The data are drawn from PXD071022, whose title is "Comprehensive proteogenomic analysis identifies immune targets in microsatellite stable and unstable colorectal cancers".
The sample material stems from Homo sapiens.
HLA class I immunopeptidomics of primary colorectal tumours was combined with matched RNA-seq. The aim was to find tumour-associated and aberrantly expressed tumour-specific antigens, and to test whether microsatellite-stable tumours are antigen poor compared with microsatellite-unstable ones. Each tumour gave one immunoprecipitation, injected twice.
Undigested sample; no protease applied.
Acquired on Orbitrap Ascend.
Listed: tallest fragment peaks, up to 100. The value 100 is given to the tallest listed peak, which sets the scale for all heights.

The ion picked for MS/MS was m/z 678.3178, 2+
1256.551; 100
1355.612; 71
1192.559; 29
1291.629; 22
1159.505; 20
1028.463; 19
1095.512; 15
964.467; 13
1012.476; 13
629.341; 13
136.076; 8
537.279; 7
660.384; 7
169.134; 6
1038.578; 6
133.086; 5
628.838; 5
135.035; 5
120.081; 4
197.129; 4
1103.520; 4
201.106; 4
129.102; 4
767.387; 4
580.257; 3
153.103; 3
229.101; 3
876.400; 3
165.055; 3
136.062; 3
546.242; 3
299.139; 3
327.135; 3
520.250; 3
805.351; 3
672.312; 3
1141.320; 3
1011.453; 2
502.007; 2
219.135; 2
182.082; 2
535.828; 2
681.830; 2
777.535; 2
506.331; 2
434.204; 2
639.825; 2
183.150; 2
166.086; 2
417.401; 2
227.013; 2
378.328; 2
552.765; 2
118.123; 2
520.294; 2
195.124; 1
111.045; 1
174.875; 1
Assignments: 166.086 is y1 +F | 537.279 is y4 +RQS | 767.387 is y6 +MV | 1028.463 is y9 +GGM[+15.9949] | 1159.505 is y10 +M | 580.257 is y10^2+ | 1256.551 is y11 +P | 197.129 is b2 +VP | 1103.520 is b10 | 520.250 is y4-17 | 964.467 is y9-64 | 1095.512 is y10-64 | 1192.559 is y11-64 | 169.134 is a2 | 120.081 is imm. F
Best hit: VPMGGM[+15.9949]MVRQSF 80% or VPM[+15.9949]GGMMVRQSF 20%
Source protein: Proteasome subunit beta type-6 (PSMB6, P28072); Residues: 148-159; Observed mass: 1354.621 Da